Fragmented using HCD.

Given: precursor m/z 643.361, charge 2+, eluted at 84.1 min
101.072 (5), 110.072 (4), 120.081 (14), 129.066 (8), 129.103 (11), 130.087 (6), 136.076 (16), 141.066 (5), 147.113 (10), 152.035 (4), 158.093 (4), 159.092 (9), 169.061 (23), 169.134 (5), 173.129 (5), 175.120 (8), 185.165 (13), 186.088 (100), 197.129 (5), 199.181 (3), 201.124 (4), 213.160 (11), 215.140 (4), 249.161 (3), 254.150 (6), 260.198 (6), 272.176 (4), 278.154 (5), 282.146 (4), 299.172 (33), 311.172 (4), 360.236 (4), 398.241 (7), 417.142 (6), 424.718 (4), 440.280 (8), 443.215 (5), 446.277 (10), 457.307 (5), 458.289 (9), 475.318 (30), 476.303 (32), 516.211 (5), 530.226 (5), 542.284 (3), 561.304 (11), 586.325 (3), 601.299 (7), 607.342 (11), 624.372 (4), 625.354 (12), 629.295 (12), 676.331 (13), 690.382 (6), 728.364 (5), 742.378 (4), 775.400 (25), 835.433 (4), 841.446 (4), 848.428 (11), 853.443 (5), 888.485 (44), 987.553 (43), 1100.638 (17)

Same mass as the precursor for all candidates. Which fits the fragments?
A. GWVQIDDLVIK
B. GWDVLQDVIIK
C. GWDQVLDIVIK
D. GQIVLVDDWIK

D

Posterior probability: 0.99
Fragment assignments:
| m/z | ion |
|---|---|
| 101.072 | imm(Q) |
| 129.103 | y1-H2O |
| 130.087 | y1-NH3 |
| 147.113 | y1 |
| 158.093 | a2 |
| 159.092 | imm(W) |
| 169.061 | b2-NH3 |
| 185.165 | int(IV-CO) |
| 186.088 | b2 |
| 213.160 | int(IV) |
| 260.198 | y2 |
| 282.146 | b3-NH3 |
| 299.172 | b3 |
| 398.241 | b4 |
| 417.142 | int(DDW) |
| 443.215 | int(LVDD) |
| 446.277 | y3 |
| 516.211 | int(VDDW) |
| 530.226 | int(DDWI) |
| 561.304 | y4 |
| 676.331 | y5 |
| 775.400 | y6 |
| 888.485 | y7 |
| 987.553 | y8 |
| 1100.638 | y9 |